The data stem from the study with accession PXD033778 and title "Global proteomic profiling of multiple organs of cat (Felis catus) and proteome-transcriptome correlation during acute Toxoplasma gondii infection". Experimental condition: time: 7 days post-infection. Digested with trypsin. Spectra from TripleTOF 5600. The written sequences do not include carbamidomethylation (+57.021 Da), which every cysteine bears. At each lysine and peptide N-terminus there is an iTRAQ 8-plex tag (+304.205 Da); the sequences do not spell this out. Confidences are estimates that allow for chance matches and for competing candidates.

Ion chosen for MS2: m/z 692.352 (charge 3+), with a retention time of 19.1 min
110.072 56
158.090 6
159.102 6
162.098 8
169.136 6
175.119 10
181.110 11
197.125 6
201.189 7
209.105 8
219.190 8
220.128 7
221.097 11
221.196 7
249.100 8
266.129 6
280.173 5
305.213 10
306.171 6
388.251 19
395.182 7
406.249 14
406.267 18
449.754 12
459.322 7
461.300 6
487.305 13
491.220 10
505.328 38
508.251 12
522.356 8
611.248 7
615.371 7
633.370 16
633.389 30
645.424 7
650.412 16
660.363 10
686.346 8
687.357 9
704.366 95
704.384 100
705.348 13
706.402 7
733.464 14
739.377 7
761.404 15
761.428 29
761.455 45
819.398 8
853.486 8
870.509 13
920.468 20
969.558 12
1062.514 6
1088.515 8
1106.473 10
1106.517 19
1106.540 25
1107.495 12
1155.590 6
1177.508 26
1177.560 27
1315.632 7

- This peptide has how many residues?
  16 residues in total.

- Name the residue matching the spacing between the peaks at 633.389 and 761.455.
  The two peaks differ by 128.066; this matches glutamine (Q), residue mass 128.059.

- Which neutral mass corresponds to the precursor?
  Mass (neutral) 2074.034 Da, computed as (m/z − 1.00728) × 3.

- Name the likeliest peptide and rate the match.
  TVQQHAGETDPVTTMR, 0.99

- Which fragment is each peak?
  110.072 = Imm-H; 158.090 = y_1-NH3; 175.119 = y_1; 181.110 = int HA-CO; 209.105 = int HA; 305.213 = tag ion; 406.267 = b_1; 449.754 = b_5(2+); 491.220 = y_4-NH3; 505.328 = b_2; 508.251 = y_4; 615.371 = b_3-H2O; 633.389 = b_3; 686.346 = b_10(2+); 687.357 = y_6-NH3; 704.384 = y_6; 761.455 = b_4; 819.398 = y_7; 920.468 = y_8; 969.558 = b_6; 1088.515 = y_10-H2O; 1106.517 = y_10; 1155.590 = b_8; 1177.560 = y_11

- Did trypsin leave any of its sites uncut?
  None.